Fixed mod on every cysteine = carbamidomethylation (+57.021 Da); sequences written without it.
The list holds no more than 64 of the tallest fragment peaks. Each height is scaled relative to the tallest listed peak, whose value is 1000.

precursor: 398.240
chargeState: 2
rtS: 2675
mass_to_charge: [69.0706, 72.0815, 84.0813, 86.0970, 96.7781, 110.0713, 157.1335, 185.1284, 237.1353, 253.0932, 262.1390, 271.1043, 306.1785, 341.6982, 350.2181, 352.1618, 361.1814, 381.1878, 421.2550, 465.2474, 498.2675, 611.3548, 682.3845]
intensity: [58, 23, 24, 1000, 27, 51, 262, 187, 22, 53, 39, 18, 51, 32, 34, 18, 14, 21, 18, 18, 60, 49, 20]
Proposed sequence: IAIVHDK
Posterior probability: 95%
Calculated mass: 794.4650 Da
Explained intensity: 94%
Neutral mass: 794.465 Da
Residues the ladder does not order: V4-H5, D6-K7
Matched peaks: 72.0815 (V immonium) | 84.0813 (K-17 immonium) | 86.0970 (L/I immonium) | 110.0713 (H immonium) | 157.1335 (a2) | 185.1284 (b2) | 237.1353 (internal VH) | 253.0932 (internal HD) | 262.1390 (y2) | 306.1785 (y5^2) | 341.6982 (y6^2) | 350.2181 (internal IVH) | 352.1618 (internal VHD) | 381.1878 (y3-18) | 421.2550 (internal AIVH) | 465.2474 (internal IVHD) | 498.2675 (y4) | 611.3548 (y5) | 682.3845 (y6)

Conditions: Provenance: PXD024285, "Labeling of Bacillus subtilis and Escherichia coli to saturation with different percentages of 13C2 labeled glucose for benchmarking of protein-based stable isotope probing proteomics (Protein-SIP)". Organisms in this study: Escherichia coli and Bacillus subtilis subsp. subtilis 6051-HGW. Sample conditions: strain: K12; material: cells; medium: M9 minimal medium with glucose; treatment: glucose-2-13C labeling; dose: 0% 13C2 glucose (natural abundance). The digest was prepared with trypsin. Spectra were recorded on Q Exactive Plus using HCD fragmentation.